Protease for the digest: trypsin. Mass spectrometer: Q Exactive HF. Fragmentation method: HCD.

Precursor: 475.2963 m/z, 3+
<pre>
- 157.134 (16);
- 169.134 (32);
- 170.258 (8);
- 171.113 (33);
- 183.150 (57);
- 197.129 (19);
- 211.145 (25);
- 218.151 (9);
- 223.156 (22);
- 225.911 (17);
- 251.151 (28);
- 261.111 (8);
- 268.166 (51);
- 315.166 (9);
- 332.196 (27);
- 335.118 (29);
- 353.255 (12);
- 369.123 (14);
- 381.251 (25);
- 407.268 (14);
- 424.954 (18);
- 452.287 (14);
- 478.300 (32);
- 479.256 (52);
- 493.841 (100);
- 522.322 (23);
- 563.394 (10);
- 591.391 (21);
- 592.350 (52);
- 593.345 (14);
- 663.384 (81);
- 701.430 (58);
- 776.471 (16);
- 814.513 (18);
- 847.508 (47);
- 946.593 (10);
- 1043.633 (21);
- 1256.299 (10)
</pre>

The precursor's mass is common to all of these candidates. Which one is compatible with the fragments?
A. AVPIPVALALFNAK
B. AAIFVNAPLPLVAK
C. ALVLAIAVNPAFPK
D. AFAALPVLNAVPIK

Final answer: A, AVPIPVALALFNAK. b and y ions with a match: 13 for A, 1 for B, 0 for C and 0 for D.

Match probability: 99%
Peak identities: int(VP-CO) 169.134; b2 171.113; int(PI-CO) 183.150; int(VP) 197.129; int(PI) 211.145; y2 218.151; b3 268.166; y3-NH3 315.166; y3 332.196; a4 353.255; b4 381.251; int(VPIP) 407.268; int(PVALA) 452.287; b5 478.300; y4 479.256; y10++ 522.322; int(PIPVAL) 591.391; y5 592.350; y6 663.384; y7 776.471; b9-H2O 814.513; y8 847.508; y10 1043.633